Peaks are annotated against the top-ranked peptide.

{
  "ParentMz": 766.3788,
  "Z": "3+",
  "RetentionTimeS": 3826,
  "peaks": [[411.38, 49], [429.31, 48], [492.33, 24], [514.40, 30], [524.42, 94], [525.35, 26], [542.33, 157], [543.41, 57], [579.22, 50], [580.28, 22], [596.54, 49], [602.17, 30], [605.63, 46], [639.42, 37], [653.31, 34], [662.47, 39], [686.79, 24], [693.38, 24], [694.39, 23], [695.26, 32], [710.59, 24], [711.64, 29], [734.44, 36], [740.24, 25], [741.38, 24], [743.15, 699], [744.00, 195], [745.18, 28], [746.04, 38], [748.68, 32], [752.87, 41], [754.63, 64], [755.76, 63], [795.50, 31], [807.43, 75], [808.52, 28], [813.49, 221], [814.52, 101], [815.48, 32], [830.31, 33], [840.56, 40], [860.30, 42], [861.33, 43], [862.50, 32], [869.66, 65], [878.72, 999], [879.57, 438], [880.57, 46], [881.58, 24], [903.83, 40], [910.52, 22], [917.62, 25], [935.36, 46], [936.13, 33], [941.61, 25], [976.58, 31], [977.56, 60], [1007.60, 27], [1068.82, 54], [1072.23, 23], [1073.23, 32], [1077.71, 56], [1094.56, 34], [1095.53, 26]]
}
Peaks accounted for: b4 (429.31), y4 (492.33), b5-H2O (524.42), b5-H2O iso1 (525.35), b5 (542.33), b5 iso1 (543.41), y5 (579.22), y5 iso1 (580.28), b6 (639.42), y14²⁺ (743.15), b7-H2O (795.50), y7 (807.43), y7 iso1 (808.52), b7 (813.49), b7 iso1 (814.52), y16²⁺ (878.72), b8 (910.52), y10 (1094.56), y10 iso1 (1095.53)
Best match: LSVEIPC(+71.04)PPPVSEADLSTDEK
Match probability: 0.90
PTMs: propionamide on C7 | Explained intensity: 55% | From protein: Microtubule-associated protein 2 (Map2, P20357) | Protein positions: 1175-1195 | Organism: Mus musculus | Precursor neutral mass: 2296.115 Da

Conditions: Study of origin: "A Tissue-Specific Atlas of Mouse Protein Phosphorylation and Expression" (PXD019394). The sample was taken from Mus musculus. Cleavage enzyme: trypsin. Mass spectrometer: LTQ Orbitrap. Fragmentation method: CID. Fragment tolerance: 0.5 m/z.